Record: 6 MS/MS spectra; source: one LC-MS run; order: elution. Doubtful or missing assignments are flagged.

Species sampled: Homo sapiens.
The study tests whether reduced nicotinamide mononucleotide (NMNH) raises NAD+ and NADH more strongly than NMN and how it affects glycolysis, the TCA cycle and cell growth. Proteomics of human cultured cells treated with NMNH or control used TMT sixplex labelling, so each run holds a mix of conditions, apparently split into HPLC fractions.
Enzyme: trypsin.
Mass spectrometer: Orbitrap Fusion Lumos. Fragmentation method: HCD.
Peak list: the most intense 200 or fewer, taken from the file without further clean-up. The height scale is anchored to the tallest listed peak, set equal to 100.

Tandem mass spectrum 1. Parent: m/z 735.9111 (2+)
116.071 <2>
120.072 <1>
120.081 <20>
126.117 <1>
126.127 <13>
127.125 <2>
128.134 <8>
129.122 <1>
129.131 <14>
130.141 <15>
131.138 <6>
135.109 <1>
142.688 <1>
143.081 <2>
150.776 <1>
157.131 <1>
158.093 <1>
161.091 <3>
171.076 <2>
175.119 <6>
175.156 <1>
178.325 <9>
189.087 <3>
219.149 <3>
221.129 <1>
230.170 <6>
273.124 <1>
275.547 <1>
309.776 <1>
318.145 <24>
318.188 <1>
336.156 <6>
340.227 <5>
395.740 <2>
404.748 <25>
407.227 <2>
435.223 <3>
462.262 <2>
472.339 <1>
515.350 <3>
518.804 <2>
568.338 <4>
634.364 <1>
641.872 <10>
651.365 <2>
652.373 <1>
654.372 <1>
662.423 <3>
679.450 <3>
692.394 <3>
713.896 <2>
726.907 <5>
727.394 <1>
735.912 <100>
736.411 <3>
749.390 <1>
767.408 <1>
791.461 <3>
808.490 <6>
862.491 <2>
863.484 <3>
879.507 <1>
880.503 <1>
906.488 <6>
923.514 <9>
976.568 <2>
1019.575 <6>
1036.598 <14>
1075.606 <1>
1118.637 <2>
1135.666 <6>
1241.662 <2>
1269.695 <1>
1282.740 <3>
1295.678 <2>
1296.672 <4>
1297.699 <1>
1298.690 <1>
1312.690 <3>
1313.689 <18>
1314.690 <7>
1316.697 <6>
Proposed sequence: STFVLDEFK[TMT6plex]R
Assignment confidence: 99%
Formula: C65[13C]4H108N15[15N]O19
Protein: Elongation factor 1-gamma (EEF1G, P26641)
Residues: 286-295
Organism: Homo sapiens
Ion assignments: 120.081 = imm F; 126.117 = tag reporter; 126.127 = tag reporter; 127.125 = tag reporter; 128.134 = tag reporter; 129.131 = tag reporter; 130.141 = tag reporter; 131.138 = tag reporter; 158.093 = y1-NH3; 161.091 = a2; 171.076 = b2-H2O; 175.119 = y1; 189.087 = b2; 230.170 = tag ion; 318.145 = b3-H2O; 336.156 = b3; 407.227 = a4; 435.223 = b4; 462.262 = y5^2+; 515.350 = y2-NH3; 518.804 = y6^2+; 568.338 = y7^2+; 641.872 = y8^2+; 662.423 = y3-NH3; 679.450 = y3; 692.394 = y9^2+; 726.907 = parent-H2O^2+; 727.394 = parent-NH3^2+; 735.912 = parent^2+; 736.411 = parent^2+ isotope; 791.461 = y4-NH3; 808.490 = y4; 906.488 = y5-NH3; 923.514 = y5; 1019.575 = y6-NH3; 1036.598 = y6; 1118.637 = y7-NH3; 1135.666 = y7; 1282.740 = y8

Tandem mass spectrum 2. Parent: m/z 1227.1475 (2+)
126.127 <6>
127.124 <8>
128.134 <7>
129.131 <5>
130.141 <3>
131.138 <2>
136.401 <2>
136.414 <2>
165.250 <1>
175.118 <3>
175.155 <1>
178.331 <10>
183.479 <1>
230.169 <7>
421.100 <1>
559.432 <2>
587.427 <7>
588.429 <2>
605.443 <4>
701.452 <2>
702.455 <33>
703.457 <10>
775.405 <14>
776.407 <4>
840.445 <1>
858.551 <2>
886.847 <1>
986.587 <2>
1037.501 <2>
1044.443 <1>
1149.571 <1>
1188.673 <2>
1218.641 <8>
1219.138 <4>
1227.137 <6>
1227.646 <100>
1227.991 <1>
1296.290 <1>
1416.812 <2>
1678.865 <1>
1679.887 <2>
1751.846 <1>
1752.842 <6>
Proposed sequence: [TMT6plex]-K[TMT6plex]N[Deamidated]GVQAMVEFDSVQSAQR
Assignment confidence: 85%
Formula: C99[13C]8H175N27[15N]2O34S
Protein: Heterogeneous nuclear ribonucleoprotein L (HNRNPL, P14866)
Residues: 229-246
Organism: Homo sapiens
Ion assignments: 126.127 = tag reporter; 127.124 = tag reporter; 128.134 = tag reporter; 129.131 = tag reporter; 130.141 = tag reporter; 131.138 = tag reporter; 175.118 = y1; 230.169 = tag ion; 559.432 = a1; 587.427 = b1; 588.429 = b1 isotope; 702.455 = b2; 703.457 = b2 isotope; 775.405 = y7; 776.407 = y7 isotope; 858.551 = b4; 986.587 = b5; 1037.501 = y9; 1188.673 = b7; 1218.641 = parent-NH3^2+; 1219.138 = parent-NH3^2+ isotope; 1416.812 = b9; 1678.865 = b11; 1751.846 = y16

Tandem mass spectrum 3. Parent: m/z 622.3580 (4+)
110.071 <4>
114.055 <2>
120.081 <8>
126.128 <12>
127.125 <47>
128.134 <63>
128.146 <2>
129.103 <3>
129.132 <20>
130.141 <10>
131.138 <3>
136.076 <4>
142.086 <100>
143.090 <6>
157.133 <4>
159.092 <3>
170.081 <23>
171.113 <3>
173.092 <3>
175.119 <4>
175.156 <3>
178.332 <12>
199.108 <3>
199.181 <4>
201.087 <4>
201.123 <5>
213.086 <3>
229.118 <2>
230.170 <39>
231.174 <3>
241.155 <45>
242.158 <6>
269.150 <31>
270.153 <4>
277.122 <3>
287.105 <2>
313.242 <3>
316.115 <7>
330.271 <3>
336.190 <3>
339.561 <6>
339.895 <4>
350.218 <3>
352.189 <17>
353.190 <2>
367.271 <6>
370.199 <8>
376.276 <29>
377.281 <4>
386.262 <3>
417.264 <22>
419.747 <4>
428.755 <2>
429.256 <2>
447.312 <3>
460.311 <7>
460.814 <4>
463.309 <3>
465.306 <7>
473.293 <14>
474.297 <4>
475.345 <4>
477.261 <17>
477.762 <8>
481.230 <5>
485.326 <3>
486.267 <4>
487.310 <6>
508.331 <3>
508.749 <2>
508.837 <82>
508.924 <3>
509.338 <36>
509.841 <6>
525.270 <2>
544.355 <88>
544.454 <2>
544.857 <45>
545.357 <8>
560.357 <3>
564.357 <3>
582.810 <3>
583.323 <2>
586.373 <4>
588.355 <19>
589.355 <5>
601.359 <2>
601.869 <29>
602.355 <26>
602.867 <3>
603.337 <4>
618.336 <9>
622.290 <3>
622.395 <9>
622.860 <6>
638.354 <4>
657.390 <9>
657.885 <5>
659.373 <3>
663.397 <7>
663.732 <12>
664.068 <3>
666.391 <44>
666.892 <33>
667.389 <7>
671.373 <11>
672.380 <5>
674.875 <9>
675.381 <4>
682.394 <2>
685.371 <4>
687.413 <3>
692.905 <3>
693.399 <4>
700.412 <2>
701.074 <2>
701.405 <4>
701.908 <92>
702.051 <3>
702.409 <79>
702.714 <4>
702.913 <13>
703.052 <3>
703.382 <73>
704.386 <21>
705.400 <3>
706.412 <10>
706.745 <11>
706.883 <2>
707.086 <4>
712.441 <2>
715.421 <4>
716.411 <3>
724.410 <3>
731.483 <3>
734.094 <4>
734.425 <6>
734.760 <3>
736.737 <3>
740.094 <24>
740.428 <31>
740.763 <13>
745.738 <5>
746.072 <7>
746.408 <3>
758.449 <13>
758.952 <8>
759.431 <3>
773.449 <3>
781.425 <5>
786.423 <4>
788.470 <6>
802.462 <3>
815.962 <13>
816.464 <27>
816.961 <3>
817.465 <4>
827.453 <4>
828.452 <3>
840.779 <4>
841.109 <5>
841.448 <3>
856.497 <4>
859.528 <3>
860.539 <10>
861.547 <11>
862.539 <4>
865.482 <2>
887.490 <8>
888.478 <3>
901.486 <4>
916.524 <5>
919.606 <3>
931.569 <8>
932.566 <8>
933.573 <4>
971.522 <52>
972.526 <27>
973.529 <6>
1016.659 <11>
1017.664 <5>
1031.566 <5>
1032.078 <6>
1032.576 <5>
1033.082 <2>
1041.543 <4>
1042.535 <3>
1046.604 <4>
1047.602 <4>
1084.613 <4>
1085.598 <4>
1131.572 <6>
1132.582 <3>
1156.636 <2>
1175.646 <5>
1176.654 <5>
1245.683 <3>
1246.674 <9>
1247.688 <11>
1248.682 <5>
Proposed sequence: [TMT6plex]-PVTEK[Lactyl]DLAEDAPWK[TMT6plex]K[TMT6plex]
Assignment confidence: 75%
Ion assignments: 126.128 = tag reporter; 127.125 = tag reporter; 128.134 = tag reporter; 129.132 = tag reporter; 130.141 = tag reporter; 131.138 = tag reporter; 159.092 = imm W; 230.170 = tag ion; 231.174 = tag ion isotope; 316.115 = internal-AED; 339.561 = y4^3+; 339.895 = y4^3+ isotope; 367.271 = y2^2+; 376.276 = y1; 377.281 = y1 isotope; 419.747 = b5-H2O^2+; 428.755 = b5^2+; 429.256 = b5^2+ isotope; 460.311 = y3^2+; 460.814 = y3^2+ isotope; 477.261 = b6-H2O^2+; 477.762 = b6-H2O^2+ isotope; 486.267 = b6^2+; 508.837 = y4^2+; 509.338 = y4^2+ isotope; 509.841 = y4^2+ 2nd isotope; 544.355 = y5^2+; 544.857 = y5^2+ isotope; 545.357 = y5^2+ 2nd isotope; 601.869 = y6^2+; 657.390 = y7-H2O^2+; 666.391 = y7^2+; 666.892 = y7^2+ isotope; 667.389 = y7^2+ 2nd isotope; 692.905 = y8-H2O^2+; 693.399 = y8-NH3^2+; 701.908 = y8^2+; 702.409 = y8^2+ isotope; 702.913 = y8^2+ 2nd isotope; 758.449 = y9^2+; 758.952 = y9^2+ isotope; 815.962 = y10^2+; 856.497 = b5; 919.606 = y3; 971.522 = b6; 972.526 = b6 isotope; 973.529 = b6 2nd isotope; 1016.659 = y4; 1017.664 = y4 isotope; 1084.613 = b7

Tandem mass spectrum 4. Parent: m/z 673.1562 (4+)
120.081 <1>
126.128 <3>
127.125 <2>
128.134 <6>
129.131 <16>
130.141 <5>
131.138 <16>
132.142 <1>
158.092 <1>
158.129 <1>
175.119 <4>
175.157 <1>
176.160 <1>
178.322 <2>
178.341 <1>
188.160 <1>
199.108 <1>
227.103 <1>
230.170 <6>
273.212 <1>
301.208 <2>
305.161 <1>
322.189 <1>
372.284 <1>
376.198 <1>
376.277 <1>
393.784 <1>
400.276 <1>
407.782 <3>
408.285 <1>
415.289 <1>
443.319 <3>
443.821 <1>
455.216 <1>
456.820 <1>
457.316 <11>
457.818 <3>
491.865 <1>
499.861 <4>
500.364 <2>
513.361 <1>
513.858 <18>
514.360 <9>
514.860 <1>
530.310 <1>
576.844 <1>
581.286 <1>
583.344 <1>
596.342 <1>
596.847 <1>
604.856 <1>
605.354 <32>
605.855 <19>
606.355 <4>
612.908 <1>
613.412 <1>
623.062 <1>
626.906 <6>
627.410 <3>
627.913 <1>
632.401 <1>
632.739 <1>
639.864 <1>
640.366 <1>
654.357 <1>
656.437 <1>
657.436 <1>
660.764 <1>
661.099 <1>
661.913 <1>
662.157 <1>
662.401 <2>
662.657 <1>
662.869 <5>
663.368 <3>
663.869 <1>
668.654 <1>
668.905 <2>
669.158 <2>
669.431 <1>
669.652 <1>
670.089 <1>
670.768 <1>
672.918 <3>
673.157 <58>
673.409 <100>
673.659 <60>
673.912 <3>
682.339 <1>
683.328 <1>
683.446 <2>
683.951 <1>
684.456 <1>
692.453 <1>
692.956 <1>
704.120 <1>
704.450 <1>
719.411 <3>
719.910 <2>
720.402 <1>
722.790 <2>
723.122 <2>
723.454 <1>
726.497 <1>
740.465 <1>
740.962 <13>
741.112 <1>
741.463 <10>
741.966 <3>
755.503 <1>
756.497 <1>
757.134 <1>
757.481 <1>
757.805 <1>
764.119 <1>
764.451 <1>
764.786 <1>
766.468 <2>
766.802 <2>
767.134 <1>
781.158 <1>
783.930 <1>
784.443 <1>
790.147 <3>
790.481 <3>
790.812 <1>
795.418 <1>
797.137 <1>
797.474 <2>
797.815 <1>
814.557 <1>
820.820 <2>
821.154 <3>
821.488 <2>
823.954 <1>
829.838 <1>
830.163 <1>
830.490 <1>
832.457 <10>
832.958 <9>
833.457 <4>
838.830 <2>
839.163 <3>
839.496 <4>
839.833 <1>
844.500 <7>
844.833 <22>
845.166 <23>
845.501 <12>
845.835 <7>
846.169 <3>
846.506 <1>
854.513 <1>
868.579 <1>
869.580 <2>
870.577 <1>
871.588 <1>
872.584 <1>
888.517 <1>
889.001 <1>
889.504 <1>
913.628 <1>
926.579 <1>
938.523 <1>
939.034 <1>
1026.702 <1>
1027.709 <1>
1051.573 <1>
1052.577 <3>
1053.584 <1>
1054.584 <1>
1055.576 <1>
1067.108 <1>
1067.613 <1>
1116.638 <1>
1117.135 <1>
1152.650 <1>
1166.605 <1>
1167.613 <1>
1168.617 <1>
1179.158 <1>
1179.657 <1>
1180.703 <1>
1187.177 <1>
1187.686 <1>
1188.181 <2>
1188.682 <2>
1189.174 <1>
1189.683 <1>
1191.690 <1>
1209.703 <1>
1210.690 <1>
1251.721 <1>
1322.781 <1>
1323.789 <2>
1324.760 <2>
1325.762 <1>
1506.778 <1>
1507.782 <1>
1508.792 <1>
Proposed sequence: [TMT6plex]-AVGK[TMT6plex]VIPELN[Deamidated]GK[TMT6plex]LTGMAFR
Assignment confidence: 99%
Formula: C114[13C]12H212N27[15N]3O31S
Protein: Glyceraldehyde-3-phosphate dehydrogenase (GAPDH, P04406)
Residues: 216-234
Organism: Homo sapiens
Ion assignments: 120.081 = imm F; 126.128 = tag reporter; 127.125 = tag reporter; 128.134 = tag reporter; 129.131 = tag reporter; 130.141 = tag reporter; 131.138 = tag reporter; 132.142 = tag reporter isotope; 158.092 = y1-NH3; 175.119 = y1; 199.108 = internal-PE-CO; 227.103 = internal-PE; 230.170 = tag ion; 273.212 = a1; 301.208 = b1; 305.161 = y2-NH3; 322.189 = y2; 372.284 = a2; 376.198 = y3-NH3; 400.276 = b2; 407.782 = b4^2+; 408.285 = b4^2+ isotope; 415.289 = internal-GK[TMT6plex]; 455.216 = internal-PELN[Deamidated]; 457.316 = b5^2+; 457.818 = b5^2+ isotope; 513.858 = b6^2+; 514.360 = internal-VGK[TMT6plex]; 530.310 = internal-N[Deamidated]GK[TMT6plex]; 576.844 = y8^2+; 581.286 = y5; 596.342 = y9-H2O^2+; 596.847 = y9-H2O^2+ isotope; 605.354 = y9^2+; 605.855 = y9^2+ isotope; 606.355 = y9^2+ 2nd isotope; 626.906 = b8^2+; 627.410 = b8^2+ isotope; 627.913 = b8^2+ 2nd isotope; 632.401 = b12^3+; 632.739 = b12^3+ isotope; 654.357 = y10-NH3^2+; 662.869 = y10^2+; 663.368 = y10^2+ isotope; 663.869 = y10^2+ 2nd isotope; 668.654 = parent-H2O^4+; 668.905 = parent-NH3^4+; 669.158 = parent-NH3^4+ isotope; 670.089 = b13^3+; 673.157 = parent^4+; 673.409 = parent^4+ isotope; 673.659 = parent^4+ 2nd isotope; 673.912 = parent^4+ 3rd isotope; 682.339 = y6; 683.446 = b9^2+; 683.951 = b9^2+ isotope; 684.456 = b9^2+ 2nd isotope; 719.411 = y11^2+; 719.910 = y11^2+ isotope; 722.790 = b15^3+; 723.122 = b15^3+ isotope; 723.454 = b15^3+ 2nd isotope; 740.962 = b10^2+; 741.463 = b10^2+ isotope; 741.966 = b10^2+ 2nd isotope; 764.119 = y17^3+; 764.451 = y17^3+ isotope; 764.786 = y17^3+ 2nd isotope; 766.468 = b16^3+; 766.802 = b16^3+ isotope; 767.134 = b16^3+ 2nd isotope; 783.930 = y12^2+; 790.147 = b17^3+; 790.481 = b17^3+ isotope; 790.812 = b17^3+ 2nd isotope; 795.418 = y7; 797.137 = y18^3+; 797.474 = y18^3+ isotope; 797.815 = y18^3+ 2nd isotope; 814.557 = b4; 823.954 = y13-NH3^2+; 832.457 = y13^2+; 832.958 = y13^2+ isotope; 833.457 = y13^2+ 2nd isotope; 839.163 = b18^3+; 839.496 = b18^3+ isotope; 839.833 = b18^3+ 2nd isotope; 889.001 = y14^2+; 889.504 = y14^2+ isotope; 913.628 = b5; 938.523 = y15^2+; 1026.702 = b6; 1027.709 = b6 isotope; 1191.690 = y9-H2O; 1209.703 = y9

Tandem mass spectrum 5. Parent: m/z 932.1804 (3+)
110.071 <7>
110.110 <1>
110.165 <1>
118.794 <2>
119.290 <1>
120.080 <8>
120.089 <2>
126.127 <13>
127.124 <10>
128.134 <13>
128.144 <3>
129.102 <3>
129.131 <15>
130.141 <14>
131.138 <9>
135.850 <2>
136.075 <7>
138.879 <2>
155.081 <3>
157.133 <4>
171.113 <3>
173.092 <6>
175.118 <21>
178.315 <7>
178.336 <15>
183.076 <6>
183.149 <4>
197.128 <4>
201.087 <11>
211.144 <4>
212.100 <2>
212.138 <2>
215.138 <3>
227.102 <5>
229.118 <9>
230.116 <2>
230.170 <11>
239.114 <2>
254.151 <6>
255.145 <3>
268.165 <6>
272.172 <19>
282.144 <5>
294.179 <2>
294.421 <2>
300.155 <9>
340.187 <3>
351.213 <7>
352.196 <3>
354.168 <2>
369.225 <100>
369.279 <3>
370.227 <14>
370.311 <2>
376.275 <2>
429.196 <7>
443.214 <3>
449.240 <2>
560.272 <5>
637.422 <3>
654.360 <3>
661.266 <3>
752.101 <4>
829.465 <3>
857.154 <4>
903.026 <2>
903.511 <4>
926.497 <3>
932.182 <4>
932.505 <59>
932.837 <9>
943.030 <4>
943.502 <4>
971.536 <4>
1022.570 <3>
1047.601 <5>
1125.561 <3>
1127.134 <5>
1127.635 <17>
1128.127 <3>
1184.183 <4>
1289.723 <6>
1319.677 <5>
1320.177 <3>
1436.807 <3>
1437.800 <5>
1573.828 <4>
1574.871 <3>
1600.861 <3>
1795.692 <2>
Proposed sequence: EAVELPLTHFELYK[TMT6plex]QIGIDPPR
Assignment confidence: 99%
Formula: C127[13C]4H205N30[15N]O36
Protein: 26S proteasome regulatory subunit 6B (PSMC4, P43686)
Residues: 179-200
Organism: Homo sapiens
Ion assignments: 110.071 = imm H; 120.080 = imm F; 126.127 = tag reporter; 127.124 = tag reporter; 128.134 = tag reporter; 129.131 = tag reporter; 130.141 = tag reporter; 131.138 = tag reporter; 136.075 = imm Y; 171.113 = internal-AV; 173.092 = a2; 175.118 = y1; 183.076 = b2-H2O; 183.149 = internal-LP-CO; 197.128 = internal-LT-H2O; 201.087 = b2; 211.144 = internal-LP; 215.138 = internal-LT; 229.118 = internal-VE; 230.170 = tag ion; 239.114 = internal-TH; 255.145 = y2-NH3; 272.172 = y2; 282.144 = b3-H2O; 300.155 = b3; 340.187 = internal-ELP; 351.213 = y3-H2O; 352.196 = y3-NH3; 369.225 = y3; 370.227 = y3 isotope; 429.196 = b4; 654.360 = y6; 829.465 = y12^2+; 926.497 = parent-NH3^3+; 932.182 = parent^3+; 971.536 = y14^2+; 1127.134 = y17^2+

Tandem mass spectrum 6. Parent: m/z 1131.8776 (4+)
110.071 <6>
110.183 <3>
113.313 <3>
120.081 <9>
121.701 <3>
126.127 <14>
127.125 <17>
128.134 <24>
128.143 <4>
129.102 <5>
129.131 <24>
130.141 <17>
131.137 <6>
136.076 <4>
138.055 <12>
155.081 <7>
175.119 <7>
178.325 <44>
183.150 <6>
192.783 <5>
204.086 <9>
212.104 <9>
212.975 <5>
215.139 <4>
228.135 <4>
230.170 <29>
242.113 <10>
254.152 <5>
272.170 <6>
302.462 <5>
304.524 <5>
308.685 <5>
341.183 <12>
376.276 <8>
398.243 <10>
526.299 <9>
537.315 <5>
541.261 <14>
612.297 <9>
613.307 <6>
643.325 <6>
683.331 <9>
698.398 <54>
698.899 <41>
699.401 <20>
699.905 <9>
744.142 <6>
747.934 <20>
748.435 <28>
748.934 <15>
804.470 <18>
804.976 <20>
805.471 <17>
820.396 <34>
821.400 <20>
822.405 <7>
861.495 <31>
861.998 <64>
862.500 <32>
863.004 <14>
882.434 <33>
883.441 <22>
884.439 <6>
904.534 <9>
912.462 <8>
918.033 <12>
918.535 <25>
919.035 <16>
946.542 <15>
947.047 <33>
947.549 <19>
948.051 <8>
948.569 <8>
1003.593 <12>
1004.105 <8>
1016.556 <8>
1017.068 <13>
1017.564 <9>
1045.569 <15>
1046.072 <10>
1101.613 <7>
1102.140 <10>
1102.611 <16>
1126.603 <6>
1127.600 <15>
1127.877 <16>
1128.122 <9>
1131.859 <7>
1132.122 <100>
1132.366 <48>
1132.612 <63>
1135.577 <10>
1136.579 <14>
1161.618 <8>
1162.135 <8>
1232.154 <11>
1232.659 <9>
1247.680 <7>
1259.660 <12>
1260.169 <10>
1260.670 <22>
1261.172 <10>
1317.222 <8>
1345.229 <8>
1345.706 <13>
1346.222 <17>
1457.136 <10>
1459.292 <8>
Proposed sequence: [TMT6plex]-GYTGK[TMT6plex]TITDVINIGIGGSDLGPLMVTEALK[TMT6plex]PYSSGGPR picked at isotope +2
Assignment confidence: 90%
Formula: C193[13C]12H336N47[15N]3O61S
Protein: Glucose-6-phosphate isomerase (GPI, P06744)
Residues: 143-180
Organism: Homo sapiens
Ion assignments: 126.127 = tag reporter; 127.125 = tag reporter; 128.134 = tag reporter; 128.143 = tag reporter; 129.131 = tag reporter; 130.141 = tag reporter; 131.137 = tag reporter; 136.076 = imm Y; 175.119 = y1; 212.104 = internal-GGP; 228.135 = internal-GIG; 230.170 = tag ion; 272.170 = y2; 698.398 = b9^2+; 698.899 = b9^2+ isotope; 699.401 = b9^2+ 2nd isotope; 699.905 = b9^2+ 3rd isotope; 747.934 = b10^2+; 748.435 = b10^2+ isotope; 748.934 = b10^2+ 2nd isotope; 804.470 = b11^2+; 804.976 = b11^2+ isotope; 805.471 = b11^2+ 2nd isotope; 820.396 = y8; 821.400 = y8 isotope; 822.405 = y8 2nd isotope; 861.495 = b12^2+; 861.998 = b12^2+ isotope; 862.500 = b12^2+ 2nd isotope; 863.004 = b12^2+ 3rd isotope; 918.033 = b13^2+; 918.535 = b13^2+ isotope; 919.035 = b13^2+ 2nd isotope; 946.542 = b14^2+; 947.047 = b14^2+ isotope; 947.549 = b14^2+ 2nd isotope; 948.051 = b14^2+ 3rd isotope; 948.569 = b5-NH3; 1016.556 = y17^2+; 1101.613 = y19^2+; 1259.660 = y23^2+; 1260.169 = y23^2+ isotope; 1260.670 = y23^2+ 2nd isotope; 1261.172 = y23^2+ 3rd isotope